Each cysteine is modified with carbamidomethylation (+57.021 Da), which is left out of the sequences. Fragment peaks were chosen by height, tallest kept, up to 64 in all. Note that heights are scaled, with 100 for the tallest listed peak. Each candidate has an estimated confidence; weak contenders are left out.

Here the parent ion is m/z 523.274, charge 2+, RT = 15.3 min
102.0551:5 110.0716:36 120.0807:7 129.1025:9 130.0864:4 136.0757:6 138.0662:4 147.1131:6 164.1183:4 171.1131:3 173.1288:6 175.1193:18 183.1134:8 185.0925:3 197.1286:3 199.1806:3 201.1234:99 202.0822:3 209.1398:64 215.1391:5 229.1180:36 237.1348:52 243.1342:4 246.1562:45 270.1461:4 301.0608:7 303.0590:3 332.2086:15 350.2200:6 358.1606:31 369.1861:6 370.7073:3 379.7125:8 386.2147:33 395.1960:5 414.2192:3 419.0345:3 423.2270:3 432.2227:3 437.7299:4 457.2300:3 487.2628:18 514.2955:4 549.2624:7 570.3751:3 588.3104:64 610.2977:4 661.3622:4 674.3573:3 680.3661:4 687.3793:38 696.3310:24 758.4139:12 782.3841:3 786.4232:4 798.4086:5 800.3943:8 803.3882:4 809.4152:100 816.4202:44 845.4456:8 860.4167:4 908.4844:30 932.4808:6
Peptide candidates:
  HVLFSTDAR (confidence 0.99)
Elemental formula: C46H72N14O14; Explained intensity: 42%; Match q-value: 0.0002; Source protein: Chaperonin GroEL 2 (groEL2, Q9KLC6)
Peak labels:
809.4152 y7
209.1398 a2
237.1348 b2
246.1562 y2
110.0716 immonium H
908.4844 y8
696.3310 y6
175.1193 y1
332.2086 b3-H2O
800.3943 b7
549.2624 y5
120.0807 immonium F
350.2200 b3
782.3841 b7-H2O

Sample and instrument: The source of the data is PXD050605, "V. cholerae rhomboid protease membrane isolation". The biological source of the sample is Vibrio cholerae O1 biovar El Tor str. N16961. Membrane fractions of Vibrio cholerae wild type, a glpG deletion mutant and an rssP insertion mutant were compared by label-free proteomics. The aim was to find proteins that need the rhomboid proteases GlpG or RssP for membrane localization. Recorded for this sample: strain: N16961; material: membrane fraction; fraction: gel band 10. For digestion, trypsin was used. For these measurements the instrument was Orbitrap Fusion Lumos.